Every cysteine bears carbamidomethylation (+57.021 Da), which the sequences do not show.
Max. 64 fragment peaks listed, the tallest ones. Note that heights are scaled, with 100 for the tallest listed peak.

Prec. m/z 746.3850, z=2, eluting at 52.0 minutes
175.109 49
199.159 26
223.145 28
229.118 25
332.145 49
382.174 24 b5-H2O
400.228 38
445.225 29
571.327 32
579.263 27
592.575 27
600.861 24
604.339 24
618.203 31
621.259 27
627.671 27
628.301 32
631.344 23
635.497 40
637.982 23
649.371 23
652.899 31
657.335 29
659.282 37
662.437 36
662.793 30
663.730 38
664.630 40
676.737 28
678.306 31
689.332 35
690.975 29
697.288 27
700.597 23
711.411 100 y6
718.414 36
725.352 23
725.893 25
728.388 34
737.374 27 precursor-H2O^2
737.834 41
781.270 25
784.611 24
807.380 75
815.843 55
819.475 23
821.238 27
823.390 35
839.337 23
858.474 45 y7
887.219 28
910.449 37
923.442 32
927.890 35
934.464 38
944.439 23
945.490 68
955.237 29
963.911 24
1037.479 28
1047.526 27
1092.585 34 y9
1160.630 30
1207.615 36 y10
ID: GGGLDFSFPVDKPR, probability 90%
Mods: none
Molecular formula: C68H102N18O20
Theoretical neutral mass: 1490.7518 Da
Precursor mass error: +2.5 ppm
Matched intensity: 12%
Bonds covered: 4 of 13
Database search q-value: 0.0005
Organism: Toxoplasma gondii
Precursor neutral mass: 1490.755 Da
Order not shown by the fragments: G1-L4, F6-S7, P9-R14

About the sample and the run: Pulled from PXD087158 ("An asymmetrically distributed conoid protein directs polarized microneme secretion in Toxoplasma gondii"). Species: Toxoplasma gondii ME49. Experimental condition: extract: streptavidin enrichment of biotinylated proteins, in-gel tryptic digest. Peptides were generated by digestion with trypsin.